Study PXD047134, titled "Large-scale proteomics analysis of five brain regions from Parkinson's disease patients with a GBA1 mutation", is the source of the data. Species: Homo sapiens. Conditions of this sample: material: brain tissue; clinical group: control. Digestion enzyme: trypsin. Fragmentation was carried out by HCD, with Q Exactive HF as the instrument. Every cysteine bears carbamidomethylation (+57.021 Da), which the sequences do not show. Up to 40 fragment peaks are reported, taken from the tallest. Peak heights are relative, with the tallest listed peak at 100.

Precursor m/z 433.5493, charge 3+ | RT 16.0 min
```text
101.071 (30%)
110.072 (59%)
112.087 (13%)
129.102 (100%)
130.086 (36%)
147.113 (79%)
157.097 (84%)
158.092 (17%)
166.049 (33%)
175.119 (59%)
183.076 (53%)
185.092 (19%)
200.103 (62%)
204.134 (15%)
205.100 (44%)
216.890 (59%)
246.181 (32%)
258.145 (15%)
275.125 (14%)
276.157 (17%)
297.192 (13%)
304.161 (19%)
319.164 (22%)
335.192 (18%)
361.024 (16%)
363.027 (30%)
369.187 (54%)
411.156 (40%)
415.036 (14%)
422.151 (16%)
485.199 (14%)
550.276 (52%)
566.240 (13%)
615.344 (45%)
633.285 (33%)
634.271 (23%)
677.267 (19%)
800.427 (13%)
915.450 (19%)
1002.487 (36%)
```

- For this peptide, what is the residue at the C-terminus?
  K, that is, lysine.

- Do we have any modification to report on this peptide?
  Yes, it is modified: deamidation on N12.

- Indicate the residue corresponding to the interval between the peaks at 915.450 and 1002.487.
  They sit 87.037 apart, and that matches serine (S) (residue mass 87.032).

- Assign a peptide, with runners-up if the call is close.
  AQPSDNAPAKGN[Deamidated]K
Estimated probability: 0.95
Next best: -

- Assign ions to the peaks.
  147.113 = y1, 319.164 = y3, 615.344 = y6, 800.427 = y8, 915.450 = y9, 1002.487 = y10, 550.276 = y11²⁺, 200.103 = b2, 129.102 = y1-H2O, 130.086 = y1-NH3, 183.076 = b2-NH3, 297.192 = PAK internal, 485.199 = PSDNA internal, 101.071 = immonium Q

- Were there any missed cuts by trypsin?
  The enzyme failed to cut after K10, giving a count of 1.

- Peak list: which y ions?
  y1, y3, y6, y8, y9, y10 and y11.

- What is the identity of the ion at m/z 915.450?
  Peak m/z 915.450 -> y9: the last 9 residues (DNAPAKGNK), charge 1+.